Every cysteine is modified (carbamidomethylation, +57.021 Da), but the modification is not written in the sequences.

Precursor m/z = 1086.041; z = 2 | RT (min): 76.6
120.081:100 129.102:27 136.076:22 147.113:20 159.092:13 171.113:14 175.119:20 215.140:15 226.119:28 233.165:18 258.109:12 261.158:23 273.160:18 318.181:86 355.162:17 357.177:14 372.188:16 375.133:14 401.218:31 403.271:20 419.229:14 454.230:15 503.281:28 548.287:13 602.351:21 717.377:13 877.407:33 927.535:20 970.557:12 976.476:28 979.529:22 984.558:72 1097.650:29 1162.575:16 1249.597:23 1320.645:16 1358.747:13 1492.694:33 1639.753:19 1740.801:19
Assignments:
y1: 147.113
y2: 261.158
y4: 503.281
y5: 602.351
y6: 717.377
y7: 877.407
y8: 976.476
y10: 1162.575
y11: 1249.597
y12: 1320.645
y14: 1492.694
y15: 1639.753
y16: 1740.801
b2: 171.113
b3: 318.181
y1-H2O: 129.102
y3-H2O: 372.188
int(IT): 215.140
int(LEN): 357.177
int(VCD): 375.133
int(GFIT): 419.229
imm(F): 120.081
Proposed sequence: IGFITFGDASSVVCDVLENK [99%]
Chemical formula: C96H151N23O32S | Calculated mass: 2170.0616 Da | Intensity explained: 60% | Backbone bonds with an ion: 15 of 19 | Observed mass: 2170.067 Da | Residues the ladder does not order: I1-G2, G7-D8, S11-V12, L17-E18

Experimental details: The peptides come from proteins digested with trypsin. Instrument: Orbitrap Exploris 480; fragmentation: HCD.